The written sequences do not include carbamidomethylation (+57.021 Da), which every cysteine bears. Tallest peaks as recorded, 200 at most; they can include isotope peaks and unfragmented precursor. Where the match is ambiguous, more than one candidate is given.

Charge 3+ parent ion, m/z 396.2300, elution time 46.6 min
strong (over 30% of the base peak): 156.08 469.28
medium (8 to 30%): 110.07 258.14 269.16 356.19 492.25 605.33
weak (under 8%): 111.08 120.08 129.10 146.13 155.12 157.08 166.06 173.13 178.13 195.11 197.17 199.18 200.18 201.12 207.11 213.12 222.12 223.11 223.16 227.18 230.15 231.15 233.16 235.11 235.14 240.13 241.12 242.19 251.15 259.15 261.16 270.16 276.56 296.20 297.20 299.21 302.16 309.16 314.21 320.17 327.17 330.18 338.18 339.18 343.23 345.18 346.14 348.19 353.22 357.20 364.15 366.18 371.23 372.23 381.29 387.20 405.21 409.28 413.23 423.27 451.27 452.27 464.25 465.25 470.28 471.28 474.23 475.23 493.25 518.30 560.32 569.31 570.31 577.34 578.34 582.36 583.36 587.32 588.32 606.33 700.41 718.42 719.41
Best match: KESFLLLSLH
Chance of being right: 90%
Could also be: none close
Mods: none; Share of listed intensity explained: 89%; Precursor neutral mass: 1185.668 Da; Stretches of unproven order: K1-E2
Ion assignments: 156.08 [y1 +H] | 269.16 [y2 +L] | 356.19 [y3 +S] | 469.28 [y4 +L] | 235.14 [y4++] | 582.36 [y5 +L] | 258.14 [b2 +KE] | 345.18 [b3 +S] | 492.25 [b4 +F] | 605.33 [b5 +L] | 718.42 [b6 +L] | 251.15 [y2-H2O] | 338.18 [y3-H2O] | 451.27 [y4-H2O] | 240.13 [b2-H2O] | 241.12 [b2-NH3] | 327.17 [b3-H2O] | 474.23 [b4-H2O] | 587.32 [b5-H2O] | 700.41 [b6-H2O] | 230.15 [a2] | 464.25 [a4] | 577.34 [a5] | 173.13 [internal LS-CO] | 199.18 [internal LL-CO] | 201.12 [internal LS] | 207.11 [internal SF-CO] | 227.18 [internal LL] | 233.16 [internal FL-CO] | 235.11 [internal SF] | 261.16 [internal FL] | 296.20 [internal LLS-H2O] | 314.21 [internal LLS] | 330.18 [internal SFL-H2O] | 346.14 [internal ESF-H2O] | 348.19 [internal SFL] | 364.15 [internal ESF] | 110.07 [imm H] | 120.08 [imm F] | 111.08 [imm H 13C] | 157.08 [y1 13C] | 200.18 [internal LL-CO 13C] | 259.15 [b2 13C] | 270.16 [y2 13C] | 297.20 [internal LLS-H2O 13C] | 357.20 [y3 13C] | 452.27 [y4-H2O 13C] | 470.28 [y4 13C] | 471.28 [y4 13C2] | 493.25 [b4 13C] | 578.34 [a5 13C] | 583.36 [y5 13C] | 588.32 [b5-H2O 13C] | 606.33 [b5 13C] | 719.41 [b6 13C]

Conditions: organism=Homo sapiens. Fragmentation = HCD.